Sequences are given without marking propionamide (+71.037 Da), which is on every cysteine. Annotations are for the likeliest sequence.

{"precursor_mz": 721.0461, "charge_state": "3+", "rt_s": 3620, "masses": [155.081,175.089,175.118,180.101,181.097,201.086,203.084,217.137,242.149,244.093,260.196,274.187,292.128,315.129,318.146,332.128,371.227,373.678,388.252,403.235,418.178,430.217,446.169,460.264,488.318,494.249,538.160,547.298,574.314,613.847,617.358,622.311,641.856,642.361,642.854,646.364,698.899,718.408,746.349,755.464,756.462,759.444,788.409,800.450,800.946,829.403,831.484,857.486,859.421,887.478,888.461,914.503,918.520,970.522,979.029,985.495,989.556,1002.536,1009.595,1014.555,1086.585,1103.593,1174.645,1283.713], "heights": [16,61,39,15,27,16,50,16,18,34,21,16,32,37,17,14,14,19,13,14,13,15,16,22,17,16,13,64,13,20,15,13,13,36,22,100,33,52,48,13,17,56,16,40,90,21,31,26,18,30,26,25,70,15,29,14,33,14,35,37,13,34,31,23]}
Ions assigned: 175.118 = y(1), 488.318 = y(4), 617.358 = y(5), 718.408 = y(6), 831.484 = y(7), 918.520 = y(8), 989.556 = y(9), 1103.593 = y(10), 1174.645 = y(11), 418.178 = b(3), 746.349 = b(7), 373.678 = b(7) 2+, 859.421 = b(8), 430.217 = b(8) 2+, 494.249 = b(9) 2+, 622.311 = b(12) 2+, 1086.585 = y(10)-NH3, 642.854 = y(12)-H2O 2+, 985.495 = b(19)-NH3 2+
Suggested sequence: CKDIGSALQANASLTELSLR, 99%
Modified residues: only the fixed ones
Calculated mass: 2160.1209 Da
Precursor mass error: -2.0 ppm
Share of listed intensity explained: 29%
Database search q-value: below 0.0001
From protein: Ribonuclease inhibitor (RNH1, A0AAA9SSX1)
Protein positions: 114-133
Species: Bos taurus
Neutral mass: 2160.116 Da
Apparently also in the isolation window: YQNEAMEM[+15.9949]M[+15.9949]DQIVSWVR (3+, m/z 721.31): 274.187 = y(2), 292.128 = b(2), 460.264 = y(3), 547.298 = y(4), 646.364 = y(5), 759.444 = y(6), 1002.536 = y(8)

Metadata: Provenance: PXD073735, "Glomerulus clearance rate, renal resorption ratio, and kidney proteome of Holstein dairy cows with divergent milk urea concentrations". Species sampled: Bos taurus. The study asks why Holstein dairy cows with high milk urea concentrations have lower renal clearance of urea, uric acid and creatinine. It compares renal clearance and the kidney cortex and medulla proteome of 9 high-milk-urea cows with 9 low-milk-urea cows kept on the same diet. Conditions of this sample: strain: German Holstein; material: kidney cortex and medulla; medium: total mixed ration, 15% crude protein. Protease: trypsin. Instrument of acquisition: Q Exactive HF.